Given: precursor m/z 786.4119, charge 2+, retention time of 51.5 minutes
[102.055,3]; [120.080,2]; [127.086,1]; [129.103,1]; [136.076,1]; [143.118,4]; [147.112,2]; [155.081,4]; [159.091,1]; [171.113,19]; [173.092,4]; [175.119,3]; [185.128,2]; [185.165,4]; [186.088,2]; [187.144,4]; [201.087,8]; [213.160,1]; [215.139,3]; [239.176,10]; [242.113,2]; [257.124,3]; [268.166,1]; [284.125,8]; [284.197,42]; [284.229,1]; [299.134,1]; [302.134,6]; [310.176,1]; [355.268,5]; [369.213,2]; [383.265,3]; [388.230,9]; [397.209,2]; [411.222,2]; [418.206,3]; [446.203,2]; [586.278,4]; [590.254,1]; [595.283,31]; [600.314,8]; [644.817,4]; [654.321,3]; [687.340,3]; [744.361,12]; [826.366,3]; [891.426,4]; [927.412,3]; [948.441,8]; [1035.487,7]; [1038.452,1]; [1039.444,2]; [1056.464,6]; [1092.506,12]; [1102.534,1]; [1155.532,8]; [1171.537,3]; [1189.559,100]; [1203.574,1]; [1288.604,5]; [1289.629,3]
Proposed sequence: VAIVPGSGFGSPDNVR (99%)
Chemical formula: C69H110N20O22 | Error: -0.7 ppm | Matched intensity: 72% | Bond coverage: 11 of 15 | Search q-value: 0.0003 | Neutral mass: 1570.809 Da | Residues whose order the peaks leave open: V1-A2, S7-G8, P12-D13, N14-V15
What each peak is:
[102.055,3] (n/a); [120.080,2] (imm(F)); [127.086,1] (internal PG-CO); [129.103,1] (n/a); [136.076,1] (n/a); [143.118,4] (a2); [147.112,2] (n/a); [155.081,4] (internal PG); [159.091,1] (n/a); [171.113,19] (b2); [173.092,4] (n/a); [175.119,3] (y1); [185.128,2] (internal AI); [185.165,4] (internal IV-CO); [186.088,2] (n/a); [187.144,4] (n/a); [201.087,8] (n/a); [213.160,1] (internal IV); [215.139,3] (n/a); [239.176,10] (n/a); [242.113,2] (internal PGS); [257.124,3] (n/a); [268.166,1] (n/a); [284.125,8] (n/a); [284.197,42] (b3); [284.229,1] (n/a); [299.134,1] (internal PGSG); [302.134,6] (n/a); [310.176,1] (n/a); [355.268,5] (a4); [369.213,2] (n/a); [383.265,3] (b4); [388.230,9] (y3); [397.209,2] (n/a); [411.222,2] (n/a); [418.206,3] (n/a); [446.203,2] (internal PGSGF); [586.278,4] (y12-H2O 2+); [590.254,1] (n/a); [595.283,31] (y12 2+); [600.314,8] (y5); [644.817,4] (y13 2+); [654.321,3] (n/a); [687.340,3] (y6); [744.361,12] (y7); [826.366,3] (n/a); [891.426,4] (y8); [927.412,3] (n/a); [948.441,8] (n/a); [1035.487,7] (y10); [1038.452,1] (n/a); [1039.444,2] (n/a); [1056.464,6] (n/a); [1092.506,12] (y11); [1102.534,1] (n/a); [1155.532,8] (n/a); [1171.537,3] (y12-H2O); [1189.559,100] (y12); [1203.574,1] (n/a); [1288.604,5] (n/a); [1289.629,3] (n/a)
Probable second peptide in the scan: AETIVETGDGWTYK [z=2] - y1 147.112, b2 201.087, b3 302.134, y2 310.176, y3 411.222, y5 654.321, y9 1056.464, y10 1155.532

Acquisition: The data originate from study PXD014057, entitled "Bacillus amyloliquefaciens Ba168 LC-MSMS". Organism: Bacillus amyloliquefaciens. Sample conditions: strain: Ba168 (CGMCC 6462); material: culture supernatant proteins; medium: inorganic nitrogen medium (glucose, ammonium sulfate); time: 72 h; extract: ammonium sulfate precipitate, tryptic digest. Proteolysis: trypsin. The peptides were measured on Q Exactive.